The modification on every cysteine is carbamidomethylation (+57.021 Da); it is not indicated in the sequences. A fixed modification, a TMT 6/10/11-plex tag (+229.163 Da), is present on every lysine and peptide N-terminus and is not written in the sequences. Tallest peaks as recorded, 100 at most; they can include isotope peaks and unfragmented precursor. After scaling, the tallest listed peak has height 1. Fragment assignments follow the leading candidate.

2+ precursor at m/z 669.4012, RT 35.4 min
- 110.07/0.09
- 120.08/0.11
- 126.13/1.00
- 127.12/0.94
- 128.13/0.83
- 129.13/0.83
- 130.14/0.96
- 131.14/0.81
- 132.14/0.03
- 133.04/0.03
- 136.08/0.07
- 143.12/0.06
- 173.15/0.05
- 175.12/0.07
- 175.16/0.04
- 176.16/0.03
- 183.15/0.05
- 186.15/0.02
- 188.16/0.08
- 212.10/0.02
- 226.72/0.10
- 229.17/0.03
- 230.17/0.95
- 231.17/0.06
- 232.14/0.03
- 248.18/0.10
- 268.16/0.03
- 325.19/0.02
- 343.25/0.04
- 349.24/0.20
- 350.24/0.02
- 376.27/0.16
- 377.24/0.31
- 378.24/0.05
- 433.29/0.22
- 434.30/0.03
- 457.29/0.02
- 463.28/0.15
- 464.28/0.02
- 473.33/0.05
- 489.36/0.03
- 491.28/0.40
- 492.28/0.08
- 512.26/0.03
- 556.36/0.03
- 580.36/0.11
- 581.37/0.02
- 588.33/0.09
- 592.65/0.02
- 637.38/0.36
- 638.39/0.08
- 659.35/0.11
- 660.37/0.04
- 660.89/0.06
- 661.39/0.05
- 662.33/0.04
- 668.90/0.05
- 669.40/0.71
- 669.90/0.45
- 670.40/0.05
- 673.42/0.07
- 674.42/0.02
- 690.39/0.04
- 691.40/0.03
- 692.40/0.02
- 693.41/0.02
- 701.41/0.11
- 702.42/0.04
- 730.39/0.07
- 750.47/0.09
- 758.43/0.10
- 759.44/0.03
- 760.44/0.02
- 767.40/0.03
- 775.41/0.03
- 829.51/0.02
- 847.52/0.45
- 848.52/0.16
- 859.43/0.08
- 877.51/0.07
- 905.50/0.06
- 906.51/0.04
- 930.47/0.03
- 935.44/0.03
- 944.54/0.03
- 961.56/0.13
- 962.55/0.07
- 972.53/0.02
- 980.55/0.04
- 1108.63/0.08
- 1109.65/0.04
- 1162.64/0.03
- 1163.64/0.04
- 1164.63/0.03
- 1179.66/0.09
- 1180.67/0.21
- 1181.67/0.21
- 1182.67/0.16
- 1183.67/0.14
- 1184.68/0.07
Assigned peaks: 376.27: y1 +K, 433.29: y2 +G, 580.36: y3 +F, 637.38: y4 +G, 750.47: y5 +L, 847.52: y6 +P, 961.56: y7 +N, 377.24: b1 +F, 491.28: b2 +N, 588.33: b3 +P, 701.41: b4 +L, 758.43: b5 +G, 905.50: b6 +F, 349.24: a1, 463.28: a2, 673.42: a4, 877.51: a6, 660.89: prec-NH3++, 669.40: prec++, 212.10: internal-NP, 268.16: internal-PLG, 325.19: internal-NPL, 120.08: imm. F, 230.17: whole tag, 126.13: reporter, 127.12: reporter, 128.13: reporter, 129.13: reporter, 130.14: reporter, 131.14: reporter, 132.14: reporter isotope, 231.17: whole tag isotope, 350.24: a1 isotope, 378.24: b1 isotope, 434.30: y2 isotope, 464.28: a2 isotope, 492.28: b2 isotope, 581.37: y3 isotope, 638.39: y4 isotope, 661.39: prec-NH3++ isotope, 669.90: prec++ isotope, 670.40: prec++ 2nd isotope, 674.42: a4 isotope, 702.42: b4 isotope, 759.44: b5 isotope, 760.44: b5 2nd isotope, 848.52: y6 isotope, 906.51: b6 isotope
First choice: FNPLGFGK
How sure: 99%
Alternatives: none close
Modified residues: only the fixed ones
Elemental formula: C59[13C]8H102N12[15N]2O14
Precursor error: -2.3 ppm
Bonds covered: 7 of 7
Specificity: one end was not made by the enzyme
Stretches of unproven order: none

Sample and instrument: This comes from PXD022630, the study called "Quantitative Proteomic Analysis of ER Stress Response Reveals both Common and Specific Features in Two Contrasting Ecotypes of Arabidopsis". This one is from Arabidopsis thaliana. Conditions of this sample: material: whole seedlings. The protease used was trypsin. Acquisition: HCD on Q Exactive.